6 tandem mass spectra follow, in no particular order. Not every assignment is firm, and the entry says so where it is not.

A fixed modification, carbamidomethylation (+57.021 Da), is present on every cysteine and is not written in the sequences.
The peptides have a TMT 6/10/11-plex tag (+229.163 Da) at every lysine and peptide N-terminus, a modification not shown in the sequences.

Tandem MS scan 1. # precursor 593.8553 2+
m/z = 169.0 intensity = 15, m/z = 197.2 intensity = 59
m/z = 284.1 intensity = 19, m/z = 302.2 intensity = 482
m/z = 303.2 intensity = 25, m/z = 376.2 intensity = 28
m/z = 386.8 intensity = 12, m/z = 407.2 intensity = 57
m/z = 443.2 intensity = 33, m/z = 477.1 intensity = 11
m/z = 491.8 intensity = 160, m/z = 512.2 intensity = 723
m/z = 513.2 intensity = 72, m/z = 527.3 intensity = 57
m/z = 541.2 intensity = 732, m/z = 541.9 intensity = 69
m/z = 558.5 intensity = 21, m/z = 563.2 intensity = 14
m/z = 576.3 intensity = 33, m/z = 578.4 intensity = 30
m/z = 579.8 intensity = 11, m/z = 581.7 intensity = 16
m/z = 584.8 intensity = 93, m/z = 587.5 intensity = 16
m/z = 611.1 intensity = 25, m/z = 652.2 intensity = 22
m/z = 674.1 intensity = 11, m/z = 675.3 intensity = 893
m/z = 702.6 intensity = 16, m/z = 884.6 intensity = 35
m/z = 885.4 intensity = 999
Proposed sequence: AQFVPLPVS (0.80); something else (0.20)
Precursor neutral mass: 1185.696 Da
What each peak is:
mz,ion
885.4,b6
675.3,b4
512.2,y5
302.2,y3
584.8,p-H2O++
513.2,y5 iso1
576.3,b3

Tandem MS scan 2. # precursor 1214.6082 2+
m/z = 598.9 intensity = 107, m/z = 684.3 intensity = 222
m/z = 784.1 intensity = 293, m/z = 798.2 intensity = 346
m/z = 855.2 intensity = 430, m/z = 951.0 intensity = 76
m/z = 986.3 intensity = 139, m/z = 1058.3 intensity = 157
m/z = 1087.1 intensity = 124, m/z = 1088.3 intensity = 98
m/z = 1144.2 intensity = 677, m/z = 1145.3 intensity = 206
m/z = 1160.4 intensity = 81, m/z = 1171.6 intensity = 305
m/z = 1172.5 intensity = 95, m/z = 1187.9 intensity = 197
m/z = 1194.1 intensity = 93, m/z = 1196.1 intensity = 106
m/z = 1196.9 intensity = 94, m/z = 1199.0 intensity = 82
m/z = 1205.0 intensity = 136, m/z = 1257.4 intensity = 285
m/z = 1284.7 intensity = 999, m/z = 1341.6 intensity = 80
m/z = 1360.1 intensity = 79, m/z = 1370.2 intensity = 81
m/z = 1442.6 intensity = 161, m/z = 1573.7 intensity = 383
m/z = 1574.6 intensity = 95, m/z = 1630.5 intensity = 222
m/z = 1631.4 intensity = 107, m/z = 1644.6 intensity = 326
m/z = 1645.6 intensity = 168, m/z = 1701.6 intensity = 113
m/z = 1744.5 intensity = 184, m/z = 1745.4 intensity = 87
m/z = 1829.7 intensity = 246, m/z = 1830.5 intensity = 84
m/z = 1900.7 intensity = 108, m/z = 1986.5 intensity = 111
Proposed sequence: VIEINPYLLGTMAGGAADCSF (0.99)
Chemical formula: C105[13C]4H171N24[15N]O33S2; Calculated mass: 2427.2017 Da; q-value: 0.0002; Precursor neutral mass: 2427.202 Da; Termini: one end was not made by the enzyme
What each peak is:
mz,ion
1284.7,b9
1144.2,y12
855.2,y9
1573.7,b12
798.2,b5
1644.6,b13
1171.6,b8
784.1,y8
1257.4,y13
1829.7,b16
684.3,b4
1630.5,y16
1145.3,y12 iso1
1744.5,y17
1645.6,b13 iso1
1442.6,b11
1058.3,b7
986.3,y10
1087.1,y11
1701.6,b14
1986.5,y19
1900.7,b17
598.9,y5
1631.4,y16 iso1
1574.6,b12 iso1
1172.5,b8 iso1
1745.4,y17 iso1
1830.5,b16 iso1
1370.2,y14
1341.6,b10
951.0,b17++

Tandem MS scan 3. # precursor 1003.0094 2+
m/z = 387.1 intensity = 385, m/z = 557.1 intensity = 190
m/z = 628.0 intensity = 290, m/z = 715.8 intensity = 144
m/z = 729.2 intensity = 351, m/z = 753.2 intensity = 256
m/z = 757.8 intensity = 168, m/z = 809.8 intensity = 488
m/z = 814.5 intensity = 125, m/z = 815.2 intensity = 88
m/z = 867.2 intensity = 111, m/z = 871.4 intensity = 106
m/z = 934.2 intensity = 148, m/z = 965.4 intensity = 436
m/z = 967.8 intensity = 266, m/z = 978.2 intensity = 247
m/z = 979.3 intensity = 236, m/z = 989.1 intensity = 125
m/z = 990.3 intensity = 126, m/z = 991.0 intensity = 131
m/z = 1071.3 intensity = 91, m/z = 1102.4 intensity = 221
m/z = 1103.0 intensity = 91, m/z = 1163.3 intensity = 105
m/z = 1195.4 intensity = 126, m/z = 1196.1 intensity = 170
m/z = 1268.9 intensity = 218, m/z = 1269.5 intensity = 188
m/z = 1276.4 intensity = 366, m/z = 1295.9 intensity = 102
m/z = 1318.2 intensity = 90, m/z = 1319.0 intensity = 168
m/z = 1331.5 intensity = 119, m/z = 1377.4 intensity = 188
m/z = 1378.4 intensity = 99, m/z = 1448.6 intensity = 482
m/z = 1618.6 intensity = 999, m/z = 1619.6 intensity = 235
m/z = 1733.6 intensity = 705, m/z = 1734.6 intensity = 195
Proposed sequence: ACGDSTLTQITAGLDPVG (0.90)
Chemical formula: C81[13C]4H142N21[15N]O31S; Calculated mass: 2004.0037 Da; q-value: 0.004; Precursor neutral mass: 2004.004 Da; Termini: one end was not made by the enzyme
What each peak is:
mz,ion
1618.6,b14
1733.6,b15
1448.6,b12
387.1,y4
1276.4,b10
729.2,y8
628.0,y7
1619.6,b14 iso1
1734.6,b15 iso1
557.1,y6
1377.4,b11
934.2,b7
1163.3,b9
1378.4,b11 iso1
1071.3,y11

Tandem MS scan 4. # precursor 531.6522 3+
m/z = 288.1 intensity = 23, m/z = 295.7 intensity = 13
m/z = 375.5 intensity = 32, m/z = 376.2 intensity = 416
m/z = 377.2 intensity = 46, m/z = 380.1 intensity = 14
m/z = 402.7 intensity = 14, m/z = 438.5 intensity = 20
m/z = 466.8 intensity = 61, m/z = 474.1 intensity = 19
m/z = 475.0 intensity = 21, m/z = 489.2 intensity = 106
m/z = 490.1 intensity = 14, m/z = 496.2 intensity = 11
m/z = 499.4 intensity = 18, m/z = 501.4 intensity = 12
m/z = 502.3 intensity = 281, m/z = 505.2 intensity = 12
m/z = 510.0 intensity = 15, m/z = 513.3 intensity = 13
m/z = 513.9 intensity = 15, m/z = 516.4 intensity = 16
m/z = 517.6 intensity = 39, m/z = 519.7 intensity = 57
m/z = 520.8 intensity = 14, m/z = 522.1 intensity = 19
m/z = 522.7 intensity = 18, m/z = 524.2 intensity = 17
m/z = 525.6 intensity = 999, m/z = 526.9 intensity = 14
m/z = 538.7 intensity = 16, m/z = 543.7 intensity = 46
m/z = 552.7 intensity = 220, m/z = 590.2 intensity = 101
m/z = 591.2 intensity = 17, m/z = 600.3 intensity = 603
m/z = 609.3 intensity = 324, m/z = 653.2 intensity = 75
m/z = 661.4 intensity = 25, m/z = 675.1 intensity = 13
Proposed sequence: FGLQEQATLK (0.99)
Chemical formula: C67[13C]8H123N15[15N]2O20; Calculated mass: 1591.9339 Da; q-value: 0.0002; Precursor neutral mass: 1591.935 Da
What each peak is:
mz,ion
525.6,p-H2O+++
376.2,y1
609.3,b9++ or y9++
502.3,b7++
552.7,b8++
489.2,y2
590.2,y3
466.8,b6++
543.7,b8-H2O++
661.4,y4
591.2,y3 iso1
490.1,y2 iso1

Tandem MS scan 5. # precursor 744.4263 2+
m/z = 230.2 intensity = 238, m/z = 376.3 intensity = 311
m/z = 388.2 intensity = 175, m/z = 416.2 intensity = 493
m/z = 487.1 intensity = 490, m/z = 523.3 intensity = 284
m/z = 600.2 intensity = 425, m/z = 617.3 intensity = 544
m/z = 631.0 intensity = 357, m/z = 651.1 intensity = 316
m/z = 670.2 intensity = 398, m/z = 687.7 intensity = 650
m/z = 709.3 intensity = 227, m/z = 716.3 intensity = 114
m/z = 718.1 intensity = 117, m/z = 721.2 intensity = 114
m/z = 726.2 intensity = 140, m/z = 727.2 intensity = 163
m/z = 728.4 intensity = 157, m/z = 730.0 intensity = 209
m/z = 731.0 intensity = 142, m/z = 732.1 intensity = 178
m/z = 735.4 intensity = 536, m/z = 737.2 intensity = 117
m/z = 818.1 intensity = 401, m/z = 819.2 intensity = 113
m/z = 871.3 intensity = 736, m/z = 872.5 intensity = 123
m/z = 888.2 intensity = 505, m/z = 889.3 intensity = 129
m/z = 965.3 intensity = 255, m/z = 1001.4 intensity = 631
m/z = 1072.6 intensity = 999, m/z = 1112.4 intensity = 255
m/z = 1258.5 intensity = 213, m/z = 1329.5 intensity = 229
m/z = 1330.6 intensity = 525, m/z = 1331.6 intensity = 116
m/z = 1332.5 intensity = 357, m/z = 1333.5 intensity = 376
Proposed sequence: WALW[Dioxidation]FFK (0.90)
Chemical formula: C71[13C]8H108N12[15N]2O14; Calculated mass: 1486.8379 Da; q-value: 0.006; Precursor neutral mass: 1486.838 Da
What each peak is:
mz,ion
1072.6,y6
1001.4,y5
735.4,p-H2O++
888.2,y4
416.2,b1
487.1,b2
600.2,b3
818.1,b4
670.2,y3
376.3,y1
523.3,y2
965.3,b5
1112.4,b6
388.2,a1
889.3,y4 iso1
819.2,b4 iso1

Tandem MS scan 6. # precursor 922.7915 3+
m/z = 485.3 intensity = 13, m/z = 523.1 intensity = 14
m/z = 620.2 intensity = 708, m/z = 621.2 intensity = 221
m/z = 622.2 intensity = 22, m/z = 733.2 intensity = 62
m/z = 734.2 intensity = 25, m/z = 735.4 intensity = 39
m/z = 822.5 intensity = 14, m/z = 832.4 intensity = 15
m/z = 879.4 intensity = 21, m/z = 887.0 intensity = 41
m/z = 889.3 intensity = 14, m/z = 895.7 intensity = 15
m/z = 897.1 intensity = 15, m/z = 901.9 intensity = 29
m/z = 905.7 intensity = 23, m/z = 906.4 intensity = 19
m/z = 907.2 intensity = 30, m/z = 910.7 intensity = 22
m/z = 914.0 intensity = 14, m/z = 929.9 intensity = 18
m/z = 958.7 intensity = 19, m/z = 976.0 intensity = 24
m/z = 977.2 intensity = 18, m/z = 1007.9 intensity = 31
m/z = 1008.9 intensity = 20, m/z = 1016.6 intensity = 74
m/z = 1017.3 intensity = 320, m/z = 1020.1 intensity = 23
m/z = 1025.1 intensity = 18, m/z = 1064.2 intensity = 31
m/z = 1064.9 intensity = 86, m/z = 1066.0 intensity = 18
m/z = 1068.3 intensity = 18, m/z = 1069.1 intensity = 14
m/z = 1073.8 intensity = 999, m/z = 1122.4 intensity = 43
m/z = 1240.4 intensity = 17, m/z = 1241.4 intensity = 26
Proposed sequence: LAASYSSDSENQGSYSGVIPPPPGR via the M+1 peak (0.85); something else (0.15)
Chemical formula: C117[13C]4H186N31[15N]O42; Calculated mass: 2764.3507 Da; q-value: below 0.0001; Precursor neutral mass: 2765.353 Da (M+1 peak)
What each peak is:
mz,ion
1073.8,b19++
620.2,y6
1017.3,b18++
621.2,y6 iso1
1064.9,b19-H2O++ or b19-NH3++
735.4,b5

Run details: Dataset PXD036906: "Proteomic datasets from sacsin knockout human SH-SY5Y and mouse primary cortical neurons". Species: Mus musculus. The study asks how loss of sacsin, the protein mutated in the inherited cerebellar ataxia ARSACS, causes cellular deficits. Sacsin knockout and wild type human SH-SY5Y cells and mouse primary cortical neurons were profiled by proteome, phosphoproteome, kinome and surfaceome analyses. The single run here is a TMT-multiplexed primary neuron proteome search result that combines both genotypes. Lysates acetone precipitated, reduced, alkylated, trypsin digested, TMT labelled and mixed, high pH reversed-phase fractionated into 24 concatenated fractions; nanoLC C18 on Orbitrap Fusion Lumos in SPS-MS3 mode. The peptides result from digestion with trypsin. The data were collected using CID fragmentation. Fragments were measured at unit resolution, so match them within 0.5 m/z.